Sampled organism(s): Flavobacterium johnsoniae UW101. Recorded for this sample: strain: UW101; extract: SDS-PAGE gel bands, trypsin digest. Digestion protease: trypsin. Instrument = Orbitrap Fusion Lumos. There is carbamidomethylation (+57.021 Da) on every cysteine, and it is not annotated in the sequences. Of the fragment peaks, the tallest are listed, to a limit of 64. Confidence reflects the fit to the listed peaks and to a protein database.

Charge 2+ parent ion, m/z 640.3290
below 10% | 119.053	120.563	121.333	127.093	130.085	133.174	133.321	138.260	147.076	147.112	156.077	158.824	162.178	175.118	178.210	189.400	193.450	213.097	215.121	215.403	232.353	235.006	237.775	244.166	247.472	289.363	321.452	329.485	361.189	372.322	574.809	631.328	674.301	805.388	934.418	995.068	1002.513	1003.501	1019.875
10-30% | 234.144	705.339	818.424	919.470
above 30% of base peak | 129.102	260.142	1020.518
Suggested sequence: MKTTIDQDISK (99%)
PTMs: none; Molecular formula: C53H94N14O20S; Bonds covered: 6 of 10; From protein: DUF445 domain-containing protein (Fjoh_1763, A5FJ25); Organism: Flavobacterium johnsoniae; Measured neutral mass: 1278.643 Da; Residues the ladder does not order: T4-I5, D6-I9
Peak annotations:
147.11,y1
234.14,y2
705.34,y6
919.47,y8
1020.52,y9
574.81,y10 2+
260.14,b2
361.19,b3
129.10,y1-H2O
130.09,y1-NH3
1002.51,y9-H2O
631.33,prec-H2O 2+